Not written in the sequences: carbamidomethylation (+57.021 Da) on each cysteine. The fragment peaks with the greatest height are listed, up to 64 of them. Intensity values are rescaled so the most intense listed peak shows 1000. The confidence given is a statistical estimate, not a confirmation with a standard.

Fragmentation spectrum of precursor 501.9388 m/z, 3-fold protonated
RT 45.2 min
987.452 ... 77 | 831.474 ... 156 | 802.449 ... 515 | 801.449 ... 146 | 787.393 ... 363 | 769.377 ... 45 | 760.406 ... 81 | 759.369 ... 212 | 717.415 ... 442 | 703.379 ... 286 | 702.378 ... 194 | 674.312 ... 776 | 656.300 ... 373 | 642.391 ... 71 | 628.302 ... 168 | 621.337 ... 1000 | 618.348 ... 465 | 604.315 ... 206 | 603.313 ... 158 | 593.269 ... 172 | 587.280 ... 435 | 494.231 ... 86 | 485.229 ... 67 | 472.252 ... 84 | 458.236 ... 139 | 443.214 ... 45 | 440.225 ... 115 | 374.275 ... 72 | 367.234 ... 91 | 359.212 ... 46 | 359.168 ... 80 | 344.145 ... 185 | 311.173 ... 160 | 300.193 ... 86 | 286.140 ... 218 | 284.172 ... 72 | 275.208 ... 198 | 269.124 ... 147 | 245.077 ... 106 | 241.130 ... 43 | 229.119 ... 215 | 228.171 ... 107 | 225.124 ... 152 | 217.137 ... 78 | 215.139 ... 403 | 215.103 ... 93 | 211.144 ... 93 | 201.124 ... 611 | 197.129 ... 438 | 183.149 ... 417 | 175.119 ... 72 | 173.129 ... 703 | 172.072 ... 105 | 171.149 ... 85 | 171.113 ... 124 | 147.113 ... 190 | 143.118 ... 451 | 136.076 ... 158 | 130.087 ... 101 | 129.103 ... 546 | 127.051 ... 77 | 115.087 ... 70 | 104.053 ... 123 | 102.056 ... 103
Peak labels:
- 147.11: y1
- 275.21: y2
- 374.28: y3
- 618.35: y5
- 717.42: y6
- 359.21: y6^2
- 359.17: b3
- 472.25: b4
- 587.28: b5
- 674.31: b6
- 787.39: b7
- 129.10: y1-H2O
- 130.09: y1-NH3
- 656.30: b6-H2O
- 300.19: internal-SIV
- 344.15: internal-DID
- 443.21: internal-VDEV
- 102.06: imm. E
Ranked matches:
1. SRDIDSIVDEVKK - 99%
Mass error: +0.4 ppm; Bond coverage: 9 of 12; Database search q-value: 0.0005; From protein: Threonylcarbamoyladenosine tRNA methylthiotransferase MtaB (CD630_24480, Q182D3); Residues: 170-182; Organism: Clostridioides difficile

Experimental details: The specimen is from Clostridioides difficile 630. Sample details: strain: 630; material: spores; extract: total spore proteins, urea 8 M. The peptides result from digestion with trypsin. Mass spectrometer Q Exactive HF, fragmentation HCD.